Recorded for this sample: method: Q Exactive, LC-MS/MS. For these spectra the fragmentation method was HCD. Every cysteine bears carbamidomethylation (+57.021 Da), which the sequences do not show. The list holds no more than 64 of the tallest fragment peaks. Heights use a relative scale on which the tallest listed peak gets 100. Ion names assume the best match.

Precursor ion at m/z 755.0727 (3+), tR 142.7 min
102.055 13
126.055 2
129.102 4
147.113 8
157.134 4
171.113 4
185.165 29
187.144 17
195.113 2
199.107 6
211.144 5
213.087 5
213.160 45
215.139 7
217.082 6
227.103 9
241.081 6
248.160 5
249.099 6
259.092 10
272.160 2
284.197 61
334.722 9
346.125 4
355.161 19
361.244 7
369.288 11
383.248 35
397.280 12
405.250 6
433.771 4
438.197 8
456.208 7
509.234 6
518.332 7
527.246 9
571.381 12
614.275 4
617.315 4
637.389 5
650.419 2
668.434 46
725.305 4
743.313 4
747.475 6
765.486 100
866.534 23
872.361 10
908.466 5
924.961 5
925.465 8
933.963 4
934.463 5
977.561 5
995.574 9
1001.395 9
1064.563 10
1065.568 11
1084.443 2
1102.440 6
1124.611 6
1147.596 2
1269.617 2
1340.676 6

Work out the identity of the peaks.
147.113: y1+; 248.160: y2+; 361.244: y3+; 571.381: y5+; 668.434: y6+; 334.722: y6++; 765.486: y7+; 383.248: y7++; 866.534: y8+; 433.771: y8++; 995.574: y9+; 1124.611: y10+; 933.963: y17++; 213.160: b2+; 284.197: b3+; 397.280: b4+; 129.102: y1-H2O+; 650.419: y6-H2O+; 747.475: y7-H2O+; 977.561: y9-H2O+; 924.961: y17-H2O++; 925.465: y17-NH3++; 185.165: a2+; 369.288: a4+; 171.113: int VA; 187.144: int LT-CO; 195.113: int PP; 199.107: int TP; 211.144: int LP; 215.139: int LT; 217.082: int SE; 227.103: int PE; 241.081: int EE-H2O; 259.092: int EE; 346.125: int SEE; 355.161: int PEQ; 405.250: int PPPL; 456.208: int PEQT; 518.332: int PPPLL; 527.246: int PEQTA; 614.275: int PEQTAS; 102.055: imm. E; 934.463: y17++ isotope

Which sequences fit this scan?
LVALPEQTASEEETPPPLLTK (confident, 99%)

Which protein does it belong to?
Apoptotic chromatin condensation inducer in the nucleus (ACIN1, Q9UKV3), residues 401 to 421.